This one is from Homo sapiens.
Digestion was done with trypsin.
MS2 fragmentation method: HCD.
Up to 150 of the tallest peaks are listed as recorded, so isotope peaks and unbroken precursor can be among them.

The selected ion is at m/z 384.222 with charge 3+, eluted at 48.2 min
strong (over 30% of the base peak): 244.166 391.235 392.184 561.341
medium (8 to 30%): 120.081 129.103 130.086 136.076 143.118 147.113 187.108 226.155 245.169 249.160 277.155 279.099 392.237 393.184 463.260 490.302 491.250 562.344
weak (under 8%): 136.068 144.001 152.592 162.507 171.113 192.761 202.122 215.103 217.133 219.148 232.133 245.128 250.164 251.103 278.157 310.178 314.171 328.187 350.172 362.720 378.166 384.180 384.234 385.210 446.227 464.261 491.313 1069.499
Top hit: LYDVVAVFPK [99%]
Molecular formula: C57H87N11O14; Theoretical neutral mass: 1149.6434 Da; Intensity explained: 91%; Cleavages seen: 8 of 9; Protein match: Ribonuclease P protein subunit p30 (RPP30, P78346); Protein positions: 99-108; Organism: Homo sapiens; Neutral mass: 1149.644 Da; Order not shown by the fragments: L1-Y2
Assignments: [(147.113, "y1"), (244.166, "y2"), (391.235, "y3"), (490.302, "y4"), (561.341, "y5"), (277.155, "b2"), (392.184, "b3"), (491.250, "b4"), (129.103, "y1-H2O"), (130.086, "y1-NH3"), (226.155, "y2-H2O"), (249.160, "a2"), (143.118, "VA-CO internal"), (171.113, "VA internal"), (187.108, "DV-CO internal"), (215.103, "DV internal"), (217.133, "FP-CO internal"), (245.128, "FP internal"), (251.103, "YD-CO internal"), (279.099, "YD internal"), (314.171, "DVV internal"), (378.166, "YDV internal"), (385.210, "DVVA internal"), (120.081, "immonium F"), (136.076, "immonium Y"), (245.169, "y2 13C"), (250.164, "a2 13C"), (278.157, "b2 13C"), (392.237, "y3 13C"), (393.184, "b3 13C"), (562.344, "y5 13C")]